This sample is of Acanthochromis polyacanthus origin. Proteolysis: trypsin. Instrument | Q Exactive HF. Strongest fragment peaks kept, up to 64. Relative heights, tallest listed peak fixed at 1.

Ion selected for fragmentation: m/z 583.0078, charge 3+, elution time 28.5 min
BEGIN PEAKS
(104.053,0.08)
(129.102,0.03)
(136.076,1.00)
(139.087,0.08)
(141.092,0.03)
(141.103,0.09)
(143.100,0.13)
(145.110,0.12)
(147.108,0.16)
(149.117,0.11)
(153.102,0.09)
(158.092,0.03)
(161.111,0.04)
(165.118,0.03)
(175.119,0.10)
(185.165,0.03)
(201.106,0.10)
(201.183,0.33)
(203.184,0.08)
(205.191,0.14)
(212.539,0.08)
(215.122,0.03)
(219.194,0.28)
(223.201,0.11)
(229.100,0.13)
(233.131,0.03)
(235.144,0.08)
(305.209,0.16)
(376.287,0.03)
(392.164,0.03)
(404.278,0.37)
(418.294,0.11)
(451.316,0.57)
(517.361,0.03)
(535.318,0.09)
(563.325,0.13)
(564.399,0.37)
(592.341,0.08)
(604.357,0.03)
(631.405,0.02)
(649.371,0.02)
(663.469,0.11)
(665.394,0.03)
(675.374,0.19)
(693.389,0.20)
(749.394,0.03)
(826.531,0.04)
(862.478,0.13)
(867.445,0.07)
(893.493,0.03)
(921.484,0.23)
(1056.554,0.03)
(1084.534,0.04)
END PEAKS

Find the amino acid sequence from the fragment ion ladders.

Since the precursor at m/z 583.0078 has charge 3+, its neutral mass is 1746.002 Da.

y ions read from the C-terminal end; the starting point is water plus a proton (19.018):
y1 451.316: +432.298 = K(+304.21)
y2 564.399: +113.083 = L/I
y3 663.469: +99.070 = V
y4 826.531: +163.062 = Y
MH+ exceeds the last y ion by 920.48, corresponding to unidentified residues

b ions read from the N-terminal end; the starting point is a proton (1.007):
b1 404.278: +403.271 = V with the terminal +304.21
b2 535.318: +131.040 = M
b3 592.341: +57.023 = G
b4 693.389: +101.048 = T
b6 921.484: +228.095 = a gap, perhaps D + L/I, or E + V, or M + P, or N + N
b7 1084.534: +163.050 = Y
Going from the last b ion to the whole peptide (MH+ minus water): 644.46 = unidentified residues

The steps fix (itraq8)-VMGT(228.095 Da)YVLK(itraq8), where a mass stands for residues that they leave open. L is written for L/I.

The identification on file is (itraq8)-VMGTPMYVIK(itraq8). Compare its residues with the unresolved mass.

228.095 Da is PM, whose residues add up to 228.093.
Whole peptide: calculated 1746.003 Da, measured 1746.002.

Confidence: confident, 99%
Peak annotations: 104.053 Imm-M, 136.076 Imm-Y, 201.106 internal-PM-CO, 229.100 internal-PM, 305.209 whole tag, 376.287 a1, 392.164 internal-PMY, 404.278 b1, 451.316 y1, 535.318 b2, 564.399 y2, 592.341 b3, 663.469 y3, 665.394 a4, 675.374 b4-H2O, 693.389 b4, 826.531 y4, 921.484 b6, 1056.554 a7, 1084.534 b7